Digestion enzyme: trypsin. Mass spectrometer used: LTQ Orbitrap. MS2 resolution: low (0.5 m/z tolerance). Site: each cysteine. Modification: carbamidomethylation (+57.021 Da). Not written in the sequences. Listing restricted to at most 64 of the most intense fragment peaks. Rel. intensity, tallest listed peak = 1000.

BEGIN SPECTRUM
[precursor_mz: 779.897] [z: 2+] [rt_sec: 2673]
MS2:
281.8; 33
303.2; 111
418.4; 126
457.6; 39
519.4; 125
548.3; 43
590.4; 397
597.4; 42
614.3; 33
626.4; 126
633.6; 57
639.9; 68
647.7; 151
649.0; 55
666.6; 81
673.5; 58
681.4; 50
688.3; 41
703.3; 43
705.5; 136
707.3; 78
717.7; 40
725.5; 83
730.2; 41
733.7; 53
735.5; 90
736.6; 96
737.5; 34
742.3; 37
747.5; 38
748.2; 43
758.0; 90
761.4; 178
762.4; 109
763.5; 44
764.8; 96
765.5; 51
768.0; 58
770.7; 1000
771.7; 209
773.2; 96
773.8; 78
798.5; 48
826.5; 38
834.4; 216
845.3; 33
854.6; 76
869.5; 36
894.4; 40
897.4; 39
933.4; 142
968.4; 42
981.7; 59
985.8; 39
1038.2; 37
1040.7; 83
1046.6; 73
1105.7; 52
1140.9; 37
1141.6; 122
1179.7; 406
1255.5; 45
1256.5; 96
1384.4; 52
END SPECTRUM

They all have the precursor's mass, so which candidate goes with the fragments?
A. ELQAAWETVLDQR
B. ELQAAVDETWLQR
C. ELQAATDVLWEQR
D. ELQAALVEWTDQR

The peptide is ELQAALVEWTDQR (D).

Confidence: secure, 99%
Peak assignments: 303.2 y2, 418.4 y3, 519.4 y4, 626.4 b6, 705.5 y5, 725.5 b7, 770.7 precursor-H2O²⁺, 834.4 y6, 854.6 b8, 933.4 y7, 1040.7 b9, 1046.6 y8, 1141.6 b10, 1256.5 b11